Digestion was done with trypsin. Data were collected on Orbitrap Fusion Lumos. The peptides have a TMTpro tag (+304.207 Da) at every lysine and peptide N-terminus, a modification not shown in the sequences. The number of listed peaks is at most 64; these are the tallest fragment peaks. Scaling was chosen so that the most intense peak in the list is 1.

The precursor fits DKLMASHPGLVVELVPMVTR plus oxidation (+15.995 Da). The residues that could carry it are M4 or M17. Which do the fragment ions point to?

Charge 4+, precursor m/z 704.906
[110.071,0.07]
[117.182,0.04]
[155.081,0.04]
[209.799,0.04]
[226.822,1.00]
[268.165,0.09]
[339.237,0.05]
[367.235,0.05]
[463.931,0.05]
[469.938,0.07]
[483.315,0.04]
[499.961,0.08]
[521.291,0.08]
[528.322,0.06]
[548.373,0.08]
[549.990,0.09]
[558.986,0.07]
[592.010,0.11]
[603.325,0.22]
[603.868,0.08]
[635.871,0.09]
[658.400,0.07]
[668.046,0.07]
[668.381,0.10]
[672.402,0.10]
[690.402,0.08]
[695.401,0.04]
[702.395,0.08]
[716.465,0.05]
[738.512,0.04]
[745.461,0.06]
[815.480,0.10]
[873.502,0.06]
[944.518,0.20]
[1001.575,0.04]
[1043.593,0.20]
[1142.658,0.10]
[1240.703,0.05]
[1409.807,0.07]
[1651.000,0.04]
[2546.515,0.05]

The site is M4: DKLM[+15.9949]ASHPGLVVELVPMVTR. Ion evidence (y5 at 603.325, y8 at 944.518 and y9 at 1043.593) fits M4, not M17.

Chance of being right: 99%
Marked peaks: 110.071: H immonium, 155.081: int. PG, 268.165: int. PGL, 367.235: int. PGLV, 469.938: b7^3, 483.315: b3^2, 521.291: b9^3, 558.986: b10^3, 592.010: b11^3, 603.325: y5, 635.871: b6^2, 668.046: b13^3, 668.381: b13^3+i, 695.401: b7-H2O^2, 702.395: y6, 815.480: y7, 944.518: y8, 1001.575: b13^2, 1043.593: y9, 1142.658: y10, 1409.807: y13